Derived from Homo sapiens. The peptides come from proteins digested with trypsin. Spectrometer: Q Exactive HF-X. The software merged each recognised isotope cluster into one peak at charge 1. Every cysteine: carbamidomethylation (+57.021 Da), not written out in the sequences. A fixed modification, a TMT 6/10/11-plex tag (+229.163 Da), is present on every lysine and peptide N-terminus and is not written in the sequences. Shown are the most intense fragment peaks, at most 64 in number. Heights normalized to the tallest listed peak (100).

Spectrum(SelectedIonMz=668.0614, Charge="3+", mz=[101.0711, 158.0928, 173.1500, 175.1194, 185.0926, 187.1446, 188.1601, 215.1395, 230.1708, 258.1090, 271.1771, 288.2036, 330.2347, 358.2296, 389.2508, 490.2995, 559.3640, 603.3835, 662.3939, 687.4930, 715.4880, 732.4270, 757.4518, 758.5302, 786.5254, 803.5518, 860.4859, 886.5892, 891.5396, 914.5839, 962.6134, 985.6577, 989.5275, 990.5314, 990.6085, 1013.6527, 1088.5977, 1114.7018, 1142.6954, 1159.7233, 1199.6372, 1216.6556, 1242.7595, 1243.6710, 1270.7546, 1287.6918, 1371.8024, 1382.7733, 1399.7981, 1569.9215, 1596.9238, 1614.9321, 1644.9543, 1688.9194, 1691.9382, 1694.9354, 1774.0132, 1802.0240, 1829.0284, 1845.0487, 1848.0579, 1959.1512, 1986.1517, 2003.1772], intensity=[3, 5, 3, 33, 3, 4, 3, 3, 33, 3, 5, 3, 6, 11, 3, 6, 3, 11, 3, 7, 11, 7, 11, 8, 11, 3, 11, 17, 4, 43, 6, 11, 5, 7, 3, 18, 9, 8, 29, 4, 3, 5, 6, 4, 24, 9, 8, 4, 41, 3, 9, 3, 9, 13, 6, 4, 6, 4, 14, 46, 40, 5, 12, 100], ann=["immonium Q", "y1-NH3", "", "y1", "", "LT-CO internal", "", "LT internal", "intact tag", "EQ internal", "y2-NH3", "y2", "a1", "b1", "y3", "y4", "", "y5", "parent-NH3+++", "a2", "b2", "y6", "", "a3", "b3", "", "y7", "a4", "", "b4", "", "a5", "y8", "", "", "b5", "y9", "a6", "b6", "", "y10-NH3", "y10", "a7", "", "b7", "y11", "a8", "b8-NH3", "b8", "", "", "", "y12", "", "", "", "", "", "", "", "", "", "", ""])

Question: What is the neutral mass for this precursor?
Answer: The calculation (m/z − 1.00728) × 3 returns 2001.162 Da.

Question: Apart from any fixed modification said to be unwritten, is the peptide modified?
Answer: The answer is no.

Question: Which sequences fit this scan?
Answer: QKAQVEQELTTLR - very strong

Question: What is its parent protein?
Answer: Plectin (PLEC, Q15149), residues 2317 to 2329.

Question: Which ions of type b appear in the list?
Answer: b1, b2, b3, b4, b5, b6, b7 and b8.

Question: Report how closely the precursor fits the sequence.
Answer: Calc. m/z 668.0614, error 0.0 ppm.